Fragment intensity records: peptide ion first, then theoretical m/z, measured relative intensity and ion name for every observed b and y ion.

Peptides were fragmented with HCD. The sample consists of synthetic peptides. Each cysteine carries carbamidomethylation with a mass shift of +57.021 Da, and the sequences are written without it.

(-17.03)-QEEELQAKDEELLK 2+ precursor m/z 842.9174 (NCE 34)
147.113 59.0 <y1>
241.082 79.0 <b2>
260.197 50.0 <y2>
370.124 71.0 <b3>
373.281 18.0 <y3>
499.167 100.0 <b4>
502.324 12.0 <y4>
537.295 4.0 <y9 2+>
593.838 13.0 <y10 2+>
612.251 31.0 <b5>
631.366 15.0 <y5>
658.359 9.0 <y11 2+>
722.880 3.0 <y12 2+>
740.310 7.0 <b6>
746.393 20.0 <y6>
811.347 13.0 <b7>
874.488 22.0 <y7>
945.525 40.0 <y8>
1054.469 9.0 <b9>
1073.584 16.0 <y9>
1183.511 9.0 <b10>
1186.668 9.0 <y10>
1312.554 17.0 <b11>
1315.710 2.0 <y11>
1425.638 4.0 <b12>
1538.722 1.0 <b13>

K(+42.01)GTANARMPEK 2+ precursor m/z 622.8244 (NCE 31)
147.113 60.0 <y1>
228.134 67.0 <b2>
329.182 65.0 <b3>
371.204 9.0 <b7 2+>
373.208 76.0 <y3>
400.219 5.0 <b4>
436.724 17.0 <b8 2+>
485.250 8.0 <b9 2+>
504.249 20.0 <y4>
509.261 20.0 <y9 2+>
514.262 7.0 <b5>
537.772 19.0 <y10 2+>
549.772 26.0 <b10 2+>
660.350 23.0 <y5>
731.387 46.0 <y6>
741.400 25.0 <b7>
845.430 77.0 <y7>
872.441 78.0 <b8>
916.467 56.0 <y8>
1017.515 67.0 <y9>
1074.536 100.0 <y10>
1098.536 71.0 <b10>

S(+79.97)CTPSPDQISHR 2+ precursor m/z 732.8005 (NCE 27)
175.119 9.0 <y1>
312.178 5.0 <y2>
328.036 23.0 <b2>
399.210 16.0 <y3>
426.720 12.0 <y7 2+>
429.084 15.0 <b3>
470.236 3.0 <y8 2+>
512.294 5.0 <y4>
518.762 76.0 <y9 2+>
569.286 23.0 <y10 2+>
649.301 8.0 <y11 2+>
755.379 3.0 <y6>
852.432 40.0 <y7>
939.464 15.0 <y8>
1036.517 100.0 <y9>
1137.565 4.0 <y10>

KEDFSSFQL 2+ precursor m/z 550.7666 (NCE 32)
132.102 52.0 <y1>
258.145 9.0 <b2>
260.160 17.0 <y2>
373.172 12.0 <b3>
520.240 13.0 <b4>
607.272 17.0 <b5>
694.304 100.0 <b6>
841.373 56.0 <b7>
969.431 22.0 <b8>

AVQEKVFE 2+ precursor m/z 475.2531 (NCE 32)
148.060 100.0 <y1>
171.113 97.0 <b2>
295.129 73.1 <y2>
299.171 23.9 <b3>
390.200 9.0 <y6 2+>
394.197 7.5 <y3>
428.214 13.4 <b4>
439.735 3.0 <y7 2+>
522.292 56.7 <y4>
556.309 10.4 <b5>
651.335 59.7 <y5>
655.377 40.3 <b6>
779.393 68.7 <y6>
802.446 7.5 <b7>
878.462 1.5 <y7>

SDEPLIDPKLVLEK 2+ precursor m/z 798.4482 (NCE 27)
147.113 7.0 <y1>
203.066 13.0 <b2>
276.155 5.0 <y2>
332.109 10.0 <b3>
389.239 8.0 <y3>
413.773 2.0 <y7 2+>
429.162 9.0 <b4>
488.308 3.0 <y4>
527.829 3.0 <y9 2+>
542.246 14.0 <b5>
584.371 2.0 <y10 2+>
601.392 2.0 <y5>
632.897 100.0 <y11 2+>
655.330 9.0 <b6>
697.419 16.0 <y12 2+>
754.932 2.0 <y13 2+>
770.357 9.0 <b7>
826.540 47.0 <y7>
941.567 28.0 <y8>
1054.651 18.0 <y9>
1108.589 2.0 <b10>
1167.735 6.0 <y10>
1207.657 4.0 <b11>
1264.787 16.0 <y11>
1320.741 4.0 <b12>
1449.784 3.0 <b13>

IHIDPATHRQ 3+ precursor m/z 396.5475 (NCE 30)
147.076 52.4 <y1>
220.622 9.5 <y3 2+>
251.150 52.4 <b2>
271.146 9.5 <y4 2+>
303.178 100.0 <y2>
306.664 4.8 <y5 2+>
355.191 100.0 <y6 2+>
364.234 9.5 <b3>
412.704 9.5 <y7 2+>
440.236 33.3 <y3>
469.246 9.5 <y8 2+>
479.261 38.1 <b4>
537.776 9.5 <y9 2+>
541.284 57.1 <y4>
612.321 23.8 <y5>
709.374 28.6 <y6>
824.401 9.5 <y7>

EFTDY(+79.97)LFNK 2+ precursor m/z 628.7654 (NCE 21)
147.113 12.0 <y1>
261.156 31.0 <y2>
277.118 23.0 <b2>
378.166 4.0 <b3>
408.224 31.0 <y3>
440.186 4.0 <y6 2+>
490.710 100.0 <y7 2+>
493.193 2.0 <b4>
521.308 26.0 <y4>
564.244 10.0 <y8 2+>
736.223 2.0 <b5>
764.338 26.0 <y5>
849.307 2.0 <b6>
879.365 47.0 <y6>
980.412 68.0 <y7>
996.375 2.0 <b7>
1110.418 2.0 <b8>

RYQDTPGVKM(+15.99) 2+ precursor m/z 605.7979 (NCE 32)
166.053 26.0 <y1>
294.148 39.0 <y2>
332.656 2.0 <b5 2+>
393.217 3.0 <y3>
409.693 4.0 <b7 2+>
448.230 3.0 <b3>
547.291 14.0 <y5>
563.257 45.0 <b4>
648.339 6.0 <y6>
664.305 30.0 <b5>
818.379 46.0 <b7>
917.448 100.0 <b8>
1045.542 17.0 <b9>

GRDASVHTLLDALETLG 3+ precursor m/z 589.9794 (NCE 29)
189.123 13.0 <y2>
290.171 4.0 <y3>
362.180 2.0 <b7 2+>
412.704 5.0 <b8 2+>
469.246 6.0 <b9 2+>
525.788 8.0 <b10 2+>
583.302 37.0 <b11 2+>
586.294 4.0 <b6>
618.820 100.0 <b12 2+>
675.362 45.0 <b13 2+>
723.353 4.0 <b7>
739.884 49.0 <b14 2+>
790.407 26.0 <b15 2+>
824.401 1.0 <b8>
937.485 3.0 <b9>
1050.569 2.0 <b10>
1165.596 2.0 <b11>
1236.633 1.0 <b12>